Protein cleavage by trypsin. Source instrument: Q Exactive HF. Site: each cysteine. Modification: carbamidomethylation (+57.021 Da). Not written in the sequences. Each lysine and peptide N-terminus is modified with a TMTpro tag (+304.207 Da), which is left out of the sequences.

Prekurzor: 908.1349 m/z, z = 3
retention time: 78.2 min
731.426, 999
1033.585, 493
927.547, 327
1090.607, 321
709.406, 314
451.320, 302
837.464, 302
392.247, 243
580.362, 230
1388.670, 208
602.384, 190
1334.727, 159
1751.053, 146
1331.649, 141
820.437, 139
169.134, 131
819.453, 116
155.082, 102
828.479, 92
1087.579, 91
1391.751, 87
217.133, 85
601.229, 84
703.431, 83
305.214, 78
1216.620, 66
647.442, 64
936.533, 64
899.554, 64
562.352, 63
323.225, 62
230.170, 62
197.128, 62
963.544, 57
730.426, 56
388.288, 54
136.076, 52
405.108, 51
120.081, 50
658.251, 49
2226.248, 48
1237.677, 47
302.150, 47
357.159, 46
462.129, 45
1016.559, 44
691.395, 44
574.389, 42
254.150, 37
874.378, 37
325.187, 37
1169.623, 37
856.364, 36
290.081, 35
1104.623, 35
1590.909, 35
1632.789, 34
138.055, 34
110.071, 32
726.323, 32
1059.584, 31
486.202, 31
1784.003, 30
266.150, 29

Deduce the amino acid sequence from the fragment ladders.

The precursor ion at m/z 908.1349 carries charge 3+, so its neutral mass is 2721.383 Da.

y ladder from the C-terminus, baseline water + proton = 19.018:
y1 451.320: +432.302 = K(+304.21)
y2 580.362: +129.042 = E
y3 709.406: +129.044 = E
y4 837.464: +128.058 = Q
y5 936.533: +99.069 = V
y6 1033.585: +97.052 = P
y7 1090.607: +57.022 = G
y8 1237.677: +147.070 = F
y9 1334.727: +97.050 = P
y10 1391.751: +57.024 = G
End of the y ladder to MH+: 1330.64 = a gap of unknown composition

Starting from a proton (1.007), the b series reads from the N-terminus:
b1 392.247: +391.240 = S with the terminal +304.21
b3 602.384: +210.137 = a gap that may be L/I + P (this step gives no order)
b4 731.426: +129.042 = E
b5 828.479: +97.053 = P
b6 927.547: +99.068 = V
b7 1087.579: +160.032 = C(+57.02)
b8 1216.620: +129.041 = E
b9 1331.649: +115.029 = D
b10 1388.670: +57.021 = G
b12 1632.789: +244.119 = a gap that may be F + P, or L/I + M (this step gives no order)

That gives S[210.137 Da]EPVCEDGPFGPVQEEK; these steps do not settle the rest.

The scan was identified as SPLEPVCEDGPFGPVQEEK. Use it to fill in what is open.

- PL: calculated 210.137, observed 210.137
Total: 2721.382 Da calculated, 2721.383 Da from the precursor.

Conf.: firm, 99%
Marked peaks:
- 120.081: imm(F)
- 155.082: int. GP
- 169.134: int. PV-CO
- 197.128: int. PV
- 254.150: int. GPV
- 290.081: int. CE
- 302.150: int. GPF
- 305.214: cleaved tag
- 325.187: int. PVQ
- 357.159: int. PVC
- 392.247: b1
- 405.108: int. CED
- 451.320: y1
- 462.129: int. CEDG
- 486.202: int. EPVC
- 562.352: y2-H2O
- 574.389: a3
- 580.362: y2
- 601.229: int. PVCED
- 602.384: b3
- 658.251: int. PVCEDG
- 691.395: y3-H2O
- 703.431: a4
- 709.406: y3
- 731.426: b4
- 819.453: y4-H2O
- 820.437: y4-NH3
- 828.479: b5
- 837.464: y4
- 899.554: a6
- 927.547: b6
- 936.533: y5
- 1016.559: y6-NH3
- 1033.585: y6
- 1059.584: a7
- 1087.579: b7
- 1090.607: y7
- 1216.620: b8
- 1237.677: y8
- 1331.649: b9
- 1334.727: y9
- 1388.670: b10
- 1391.751: y10
- 1632.789: b12